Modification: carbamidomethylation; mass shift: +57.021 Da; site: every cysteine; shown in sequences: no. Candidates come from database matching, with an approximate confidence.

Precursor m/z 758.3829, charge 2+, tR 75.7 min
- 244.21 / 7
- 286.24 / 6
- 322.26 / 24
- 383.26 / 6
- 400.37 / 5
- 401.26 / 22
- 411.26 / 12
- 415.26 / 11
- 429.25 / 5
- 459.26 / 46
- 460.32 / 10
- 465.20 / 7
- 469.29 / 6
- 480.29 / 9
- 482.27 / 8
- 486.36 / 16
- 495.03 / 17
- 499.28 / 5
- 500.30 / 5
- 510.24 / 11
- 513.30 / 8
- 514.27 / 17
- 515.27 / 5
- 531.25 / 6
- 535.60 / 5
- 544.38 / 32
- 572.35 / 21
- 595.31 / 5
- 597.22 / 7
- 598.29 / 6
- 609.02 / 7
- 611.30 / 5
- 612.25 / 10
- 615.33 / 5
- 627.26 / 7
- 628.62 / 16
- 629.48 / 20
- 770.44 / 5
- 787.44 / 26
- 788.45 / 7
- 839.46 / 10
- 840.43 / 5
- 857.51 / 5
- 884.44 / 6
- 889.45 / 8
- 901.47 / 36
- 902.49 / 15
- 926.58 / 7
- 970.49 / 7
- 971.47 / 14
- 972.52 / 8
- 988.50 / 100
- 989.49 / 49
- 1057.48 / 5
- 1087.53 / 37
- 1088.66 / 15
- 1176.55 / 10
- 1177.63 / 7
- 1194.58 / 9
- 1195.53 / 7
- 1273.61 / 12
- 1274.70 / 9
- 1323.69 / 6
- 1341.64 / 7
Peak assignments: y2 322.26, a4 401.26, b4-H2O 411.26, b4 429.25, y3 459.26, y3 13C 460.32, y8++ 495.03, a5 500.30, b5-H2O 510.24, y9++ 544.38, y4 572.35, b6-H2O 597.22, y10++ 609.02, b6 615.33, y6-NH3 770.44, y6 787.44, y6 13C 788.45, b8-H2O 839.46, b8 857.51, y7-NH3 884.44, y7 901.47, y7 13C 902.49, b9-H2O 926.58, y8-H2O 970.49, y8-NH3 971.47, y8-NH3 13C 972.52, y8 988.50, y8 13C 989.49, b10 1057.48, y9 1087.53, y9 13C 1088.66, b11-H2O 1176.55, b11 1194.58, b11 13C 1195.53, y11 1273.61, y11 13C 1274.70, b12-H2O 1323.69, b12 1341.64
Peptide candidates:
1) EIGEVSNQSLHFR (confidence 0.99)
Monoisotopic mass: 1514.7478 Da
Mass error: +2.3 ppm
Backbone bonds with an ion: 11 of 12
Protein match: Tetraacyldisaccharide 4'-kinase (lpxK, Q6MMX4)
Taxon: Bdellovibrio bacteriovorus
Measured neutral mass: 1514.751 Da
Residues whose order the peaks leave open: E1-I2

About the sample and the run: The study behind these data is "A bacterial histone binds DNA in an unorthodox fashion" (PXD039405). Conditions of this sample: organism: Bdellovibrio bacteriovorus; material: cells; extract: sucrose gradient top fraction (soluble cytosolic proteins); method: LTQ Orbitrap Velos, CID, 120 min stepped gradient. Proteins were subjected to digestion with trypsin. Note that fragmentation was by CID. The fragment scans are low resolution (about ±0.5 m/z).